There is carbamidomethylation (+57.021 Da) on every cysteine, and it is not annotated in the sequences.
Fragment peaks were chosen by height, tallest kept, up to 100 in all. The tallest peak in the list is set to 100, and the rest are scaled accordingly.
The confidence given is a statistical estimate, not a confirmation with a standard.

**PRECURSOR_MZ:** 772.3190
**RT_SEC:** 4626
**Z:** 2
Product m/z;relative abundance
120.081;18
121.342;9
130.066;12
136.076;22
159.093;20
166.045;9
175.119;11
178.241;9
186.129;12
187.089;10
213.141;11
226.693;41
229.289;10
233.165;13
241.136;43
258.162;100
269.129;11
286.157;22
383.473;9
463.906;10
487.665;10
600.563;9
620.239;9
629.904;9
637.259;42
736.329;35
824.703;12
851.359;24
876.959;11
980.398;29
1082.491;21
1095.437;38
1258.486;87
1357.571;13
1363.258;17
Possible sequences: {"WVYDEDVGMNCR": "very high, 99%"}
Mods: only the fixed ones | Molecular formula: C65H94N18O22S2 | Calculated monoisotopic mass: 1542.6231 Da | Intensity explained: 59% | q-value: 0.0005 | From protein: DNA topoisomerase 2-beta (TOP2B, Q02880) | Position in protein: 83-94 | Measured neutral mass: 1542.623 Da
Explained peaks: 258.162 = a_2; 1258.486 = y_10; 637.259 = y_5; 1095.437 = b_9; 736.329 = y_6; 980.398 = y_8; 851.359 = y_7; 136.076 = immonium Y; 286.157 = b_2; 159.093 = immonium W; 1357.571 = y_11; 175.119 = y_1; 620.239 = y_5-NH3

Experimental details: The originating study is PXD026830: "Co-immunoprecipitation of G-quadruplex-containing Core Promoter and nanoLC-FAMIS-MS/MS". The sample analysed here came from Homo sapiens. enzyme=trypsin. Fragment spectra were generated by HCD and measured on Orbitrap Exploris 480.